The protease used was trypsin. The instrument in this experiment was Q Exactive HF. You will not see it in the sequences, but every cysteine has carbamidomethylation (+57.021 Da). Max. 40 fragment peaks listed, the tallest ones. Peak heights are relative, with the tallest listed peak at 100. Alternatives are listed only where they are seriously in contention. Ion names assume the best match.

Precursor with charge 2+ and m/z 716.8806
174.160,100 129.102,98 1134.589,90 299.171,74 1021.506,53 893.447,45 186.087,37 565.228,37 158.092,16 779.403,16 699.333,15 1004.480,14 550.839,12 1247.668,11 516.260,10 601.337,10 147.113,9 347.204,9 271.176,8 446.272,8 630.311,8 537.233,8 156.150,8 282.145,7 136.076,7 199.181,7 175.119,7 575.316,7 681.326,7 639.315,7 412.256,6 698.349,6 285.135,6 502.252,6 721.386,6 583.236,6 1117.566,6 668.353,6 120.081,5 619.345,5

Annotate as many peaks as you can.
175.119	y1
347.204	y3
446.272	y4
575.316	y5
779.403	y7
893.447	y8
1021.506	y9
1134.589	y10
1247.668	y11
186.087	b2
299.171	b3
412.256	b4
1004.480	y9-NH3
502.252	y9-H2O²⁺
1117.566	y10-NH3
282.145	b3-NH3
158.092	a2
271.176	a3
120.081	imm(F)

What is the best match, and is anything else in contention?
1. NAIIQNGFEVATR | very high, 99%

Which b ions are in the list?
b2, b3 and b4.

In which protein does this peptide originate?
Lysophospholipase (PLB3, A0A1D8PU17), residues 523 to 535.

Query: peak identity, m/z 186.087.
At m/z 186.087: b2, corresponding to the first 2 residues (NA), charge 1+.